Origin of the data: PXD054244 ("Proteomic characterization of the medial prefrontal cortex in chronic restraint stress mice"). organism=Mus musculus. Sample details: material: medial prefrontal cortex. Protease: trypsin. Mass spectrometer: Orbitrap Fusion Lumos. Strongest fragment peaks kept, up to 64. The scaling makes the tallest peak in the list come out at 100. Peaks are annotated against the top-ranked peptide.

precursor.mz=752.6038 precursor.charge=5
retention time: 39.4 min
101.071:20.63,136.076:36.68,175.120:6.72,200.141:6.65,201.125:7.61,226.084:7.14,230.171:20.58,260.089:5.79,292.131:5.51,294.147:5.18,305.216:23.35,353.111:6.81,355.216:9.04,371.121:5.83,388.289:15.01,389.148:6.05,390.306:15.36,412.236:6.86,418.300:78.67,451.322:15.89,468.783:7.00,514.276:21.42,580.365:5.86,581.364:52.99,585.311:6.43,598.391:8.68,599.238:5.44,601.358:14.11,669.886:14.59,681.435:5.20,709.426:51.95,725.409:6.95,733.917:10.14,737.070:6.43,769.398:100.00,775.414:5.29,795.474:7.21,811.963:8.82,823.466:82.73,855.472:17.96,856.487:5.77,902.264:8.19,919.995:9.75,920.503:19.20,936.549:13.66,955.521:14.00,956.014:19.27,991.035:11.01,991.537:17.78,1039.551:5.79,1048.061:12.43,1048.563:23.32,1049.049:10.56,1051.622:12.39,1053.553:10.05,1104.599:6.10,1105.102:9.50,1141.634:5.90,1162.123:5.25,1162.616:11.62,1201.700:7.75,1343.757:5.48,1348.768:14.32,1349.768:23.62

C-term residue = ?
Arginine, i.e. R.

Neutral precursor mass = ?
3757.983 Da, where the mass equals 5 times (m/z − 1.00728).

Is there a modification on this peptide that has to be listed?
Yes, modified as follows: a TMTpro tag on the N-terminus and a TMTpro tag on K22.

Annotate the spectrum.
101.071 → immonium Q
136.076 → immonium Y
175.120 → y1
201.125 → internal-SL
260.089 → internal-DGS
292.131 → internal-YQ
305.216 → tag ion
390.306 → a1
418.300 → b1
514.276 → y5
581.364 → b2
585.311 → y6
601.358 → y9^2+
669.886 → y10^2+
681.435 → a3
709.426 → b3
725.409 → y11-NH3^2+
733.917 → y11^2+
769.398 → y8
795.474 → a4
811.963 → y13^2+
823.466 → b4
855.472 → y14^2+
919.995 → y15^2+
920.503 → y15^2+ isotope
936.549 → b5
955.521 → y16^2+
956.014 → y16^2+ isotope
991.035 → y17^2+
991.537 → y17^2+ isotope
1039.551 → y18-NH3^2+
1048.061 → y18^2+
1048.563 → y18^2+ isotope
1104.599 → y19^2+
1105.102 → y19^2+ isotope
1162.123 → y20^2+
1162.616 → b7-NH3
1201.700 → y9

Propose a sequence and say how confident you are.
[+304.2071]-IYQNIQDGSLDLNAAESGVQHK[+304.2071]PSAPQGGR, probability 99%

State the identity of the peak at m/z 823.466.
The signal at m/z 823.466 is annotated b4: the first 4 residues (IYQN), charge 1+.